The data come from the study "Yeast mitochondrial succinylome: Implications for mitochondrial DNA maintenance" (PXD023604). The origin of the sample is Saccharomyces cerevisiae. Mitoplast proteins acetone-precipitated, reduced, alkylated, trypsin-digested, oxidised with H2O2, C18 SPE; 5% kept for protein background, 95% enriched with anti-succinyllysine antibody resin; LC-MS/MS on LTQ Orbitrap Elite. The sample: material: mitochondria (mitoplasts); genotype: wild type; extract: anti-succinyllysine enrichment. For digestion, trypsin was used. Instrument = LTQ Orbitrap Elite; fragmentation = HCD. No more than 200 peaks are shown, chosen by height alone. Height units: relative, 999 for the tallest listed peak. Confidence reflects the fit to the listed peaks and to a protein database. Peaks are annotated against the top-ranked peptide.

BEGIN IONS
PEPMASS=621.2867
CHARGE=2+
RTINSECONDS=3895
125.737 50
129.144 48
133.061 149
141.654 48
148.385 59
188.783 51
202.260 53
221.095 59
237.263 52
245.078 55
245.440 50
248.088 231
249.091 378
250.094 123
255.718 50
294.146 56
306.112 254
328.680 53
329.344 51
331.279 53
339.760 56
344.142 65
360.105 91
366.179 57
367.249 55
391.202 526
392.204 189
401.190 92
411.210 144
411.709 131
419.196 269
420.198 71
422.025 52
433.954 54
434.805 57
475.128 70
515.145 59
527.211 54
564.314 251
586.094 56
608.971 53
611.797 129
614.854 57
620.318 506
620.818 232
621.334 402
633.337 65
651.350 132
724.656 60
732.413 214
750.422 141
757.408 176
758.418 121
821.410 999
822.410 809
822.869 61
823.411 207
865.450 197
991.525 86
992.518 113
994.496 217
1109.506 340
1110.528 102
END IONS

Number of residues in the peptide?
10 residues.

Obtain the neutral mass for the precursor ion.
1240.559 Da. Working: subtract the proton mass 1.00728 from the m/z, then multiply by 2.

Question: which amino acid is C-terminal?
N = asparagine.

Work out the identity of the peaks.
133.061 (y1) | 248.088 (y2) | 360.105 (y3-NH3) | 366.179 (b2) | 475.128 (y4-NH3) | 564.314 (b4) | 633.337 (b5-H2O) | 651.350 (b5) | 732.413 (b6-H2O) | 750.422 (b6) | 865.450 (b7) | 994.496 (b8) | 1109.506 (b9)

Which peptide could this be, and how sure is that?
{"HK(+100.02)VVSVDEDN": "near certain"}

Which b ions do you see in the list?
b2, b4, b5, b6, b7, b8 and b9.

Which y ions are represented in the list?
y1 and y2.